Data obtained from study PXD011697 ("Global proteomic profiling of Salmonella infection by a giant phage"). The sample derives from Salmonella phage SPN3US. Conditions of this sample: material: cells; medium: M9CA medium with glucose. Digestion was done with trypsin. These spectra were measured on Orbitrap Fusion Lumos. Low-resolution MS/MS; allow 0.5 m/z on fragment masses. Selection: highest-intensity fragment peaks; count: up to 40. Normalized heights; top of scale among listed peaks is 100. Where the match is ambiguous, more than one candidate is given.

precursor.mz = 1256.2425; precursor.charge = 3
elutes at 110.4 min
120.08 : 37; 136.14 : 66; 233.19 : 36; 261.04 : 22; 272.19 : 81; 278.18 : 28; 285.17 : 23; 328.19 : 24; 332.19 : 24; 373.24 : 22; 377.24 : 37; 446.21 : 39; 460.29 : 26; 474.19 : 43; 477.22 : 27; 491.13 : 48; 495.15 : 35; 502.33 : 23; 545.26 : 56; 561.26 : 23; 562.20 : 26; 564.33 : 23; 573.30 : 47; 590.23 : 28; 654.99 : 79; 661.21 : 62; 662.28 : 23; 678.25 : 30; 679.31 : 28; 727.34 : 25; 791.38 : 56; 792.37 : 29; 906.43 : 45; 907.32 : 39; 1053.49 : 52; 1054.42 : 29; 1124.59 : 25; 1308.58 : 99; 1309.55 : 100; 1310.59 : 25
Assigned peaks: 120.08 = F immonium | 136.14 = Y immonium | 272.19 = y2 | 328.19 = b4 | 373.24 = y3 | 460.29 = y4 | 474.19 = b5-NH3 | 491.13 = b5 | 590.23 = b6 | 654.99 = y11^2 | 678.25 = y5 | 791.38 = y6 | 792.37 = y6 iso1 | 906.43 = y7 | 1053.49 = y8 | 1054.42 = y8 iso1 | 1124.59 = y9 | 1308.58 = y11 | 1309.55 = y11 iso1
Suggested sequence: GGVNYVFDNGISPYFSYSQSFEPSAFDLW(diox)STPR
Conf.: toss-up, 40%
Next best: something else [toss-up, 60%]
Neutral mass: 3765.706 Da